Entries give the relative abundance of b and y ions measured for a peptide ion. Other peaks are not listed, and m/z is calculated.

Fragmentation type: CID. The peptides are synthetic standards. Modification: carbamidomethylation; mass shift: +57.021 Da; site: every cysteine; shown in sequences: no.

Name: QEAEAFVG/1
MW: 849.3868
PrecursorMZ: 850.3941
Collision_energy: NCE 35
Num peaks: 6
329.146 3 b3
458.188 4 b4
529.225 10 b5
593.293 3 y6
676.294 42 b6
775.362 100 b7

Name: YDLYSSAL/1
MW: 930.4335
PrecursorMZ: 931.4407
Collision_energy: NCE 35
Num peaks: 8
377.203 2 y4
392.182 6 b3
540.266 6 y5
555.245 10 b4
642.277 11 b5
653.350 5 y6
729.309 17 b6
800.346 100 b7

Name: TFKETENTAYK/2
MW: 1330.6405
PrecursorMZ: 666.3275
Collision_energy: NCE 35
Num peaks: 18
249.123 3 b2
310.176 6 y2
377.218 4 b3
381.213 3 y3
482.261 3 y4
506.261 18 b4
542.269 100 y9 2+
596.304 12 y5
607.309 5 b5
615.804 12 y10 2+
725.346 8 y6
736.351 5 b6
826.394 40 y7
951.442 2 b8
955.437 57 y8
1022.479 5 b9
1083.532 19 y9
1185.542 5 b10

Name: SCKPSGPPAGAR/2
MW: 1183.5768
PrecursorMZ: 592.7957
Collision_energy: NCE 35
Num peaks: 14
248.070 17 b2
376.165 4 b3
405.217 2 y9 2+
469.264 23 y10 2+
470.221 1 b10 2+
473.218 1 b4
549.280 1 y11 2+
560.250 3 b5
568.320 8 y6
617.271 2 b6
625.342 5 y7
712.374 5 y8
809.426 100 y9
937.521 3 y10

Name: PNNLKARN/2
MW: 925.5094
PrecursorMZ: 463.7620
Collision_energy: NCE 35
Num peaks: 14
212.103 36 b2
289.162 18 y2
326.146 45 b3
358.214 27 y6 2+
360.199 59 y3
397.735 100 b7 2+
415.236 59 y7 2+
439.230 27 b4
488.294 59 y4
567.325 14 b5
601.378 45 y5
638.362 9 b6
715.421 45 y6
829.464 9 y7

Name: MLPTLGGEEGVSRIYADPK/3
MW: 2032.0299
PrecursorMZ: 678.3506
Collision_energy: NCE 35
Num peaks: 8
244.166 4 y2
245.132 5 b2
556.316 2 b5
710.857 2 y13 2+
739.368 13 y14 2+
795.910 4 y15 2+
846.434 4 y16 2+
895.443 100 b17 2+

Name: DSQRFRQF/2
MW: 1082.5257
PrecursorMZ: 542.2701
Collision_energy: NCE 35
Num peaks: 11
294.145 1 y2
377.211 2 y5 2+
395.701 9 b6 2+
441.241 2 y6 2+
450.246 7 y3
459.731 10 b7 2+
484.757 100 y7 2+
487.226 3 b4
597.314 4 y4
634.294 1 b5
790.395 2 b6

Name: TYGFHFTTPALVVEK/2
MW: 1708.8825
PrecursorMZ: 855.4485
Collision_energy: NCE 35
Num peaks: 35
265.118 1 b2
276.155 5 y2
322.140 5 b3
375.224 19 y3
427.695 1 b7 2+
469.208 3 b4
474.292 12 y4
526.745 2 b9 2+
552.819 1 y10 2+
562.264 5 b10 2+
587.376 8 y5
606.267 32 b5
618.806 17 b11 2+
621.348 53 y11 2+
658.413 4 y6
668.340 15 b12 2+
694.882 5 y12 2+
717.874 2 b13 2+
723.393 29 y13 2+
753.336 43 b6
755.466 50 y7
782.396 4 b14 2+
804.925 12 y14 2+
955.431 22 b8
957.562 85 y9
1052.484 2 b9
1104.630 100 y10
1123.521 11 b10
1236.605 23 b11
1241.689 36 y11
1335.673 38 b12
1388.757 2 y12
1434.742 22 b13
1445.779 4 y13
1563.784 13 b14

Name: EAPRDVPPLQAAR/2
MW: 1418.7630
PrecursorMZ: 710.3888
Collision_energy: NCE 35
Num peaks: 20
445.252 2 y4
454.241 3 b4
488.267 1 b9 2+
552.296 4 b10 2+
561.823 1 y10 2+
569.268 19 b5
587.814 4 b11 2+
610.349 14 y11 2+
623.333 3 b12 2+
645.867 100 y12 2+
655.389 4 y6
668.336 11 b6
752.441 39 y7
765.389 1 b7
851.510 28 y8
966.537 9 y9
975.526 5 b9
1103.584 4 b10
1174.621 2 b11
1245.659 8 b12

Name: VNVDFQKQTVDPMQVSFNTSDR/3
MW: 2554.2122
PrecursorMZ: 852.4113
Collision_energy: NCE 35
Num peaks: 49
290.146 1 y2
313.187 2 b3
377.178 5 y3
428.214 4 b4
463.222 1 y8 2+
478.226 9 y4
480.251 1 b8 2+
527.252 5 y9 2+
530.775 6 b9 2+
575.282 7 b5
580.309 7 b10 2+
592.269 23 y5
592.772 7 y10 2+
637.822 25 b11 2+
641.298 92 y11 2+
686.349 8 b12 2+
698.812 39 y12 2+
703.341 12 b6
739.337 31 y6
748.346 8 y13 2+
751.869 8 b13 2+
798.870 10 y14 2+
815.898 27 b14 2+
826.369 100 y7
831.436 15 b7
865.433 36 b15 2+
908.949 12 b16 2+
925.437 56 y8
926.947 30 y16 2+
959.495 9 b8
982.483 16 b17 2+
990.976 8 y17 2+
1039.504 9 b18 2+
1053.496 27 y9
1060.542 10 b9
1064.510 15 y18 2+
1090.028 3 b19 2+
1122.024 23 y19 2+
1133.544 6 b20 2+
1159.611 35 b10
1171.558 20 y20 2+
1184.536 6 y10
1191.057 5 b21 2+
1228.579 2 y21 2+
1274.638 59 b11
1281.589 24 y11
1396.616 24 y12
1495.685 1 y13
1502.731 5 b13

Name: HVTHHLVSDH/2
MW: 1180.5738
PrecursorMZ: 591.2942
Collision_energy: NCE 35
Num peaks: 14
237.135 22 b2
358.136 22 y3
457.204 16 y4
473.230 25 y8 2+
513.759 100 b9 2+
522.765 29 y9 2+
570.288 14 y5
612.300 16 b5
707.347 16 y6
725.384 17 b6
824.453 33 b7
844.406 22 y7
945.454 75 y8
1026.512 64 b9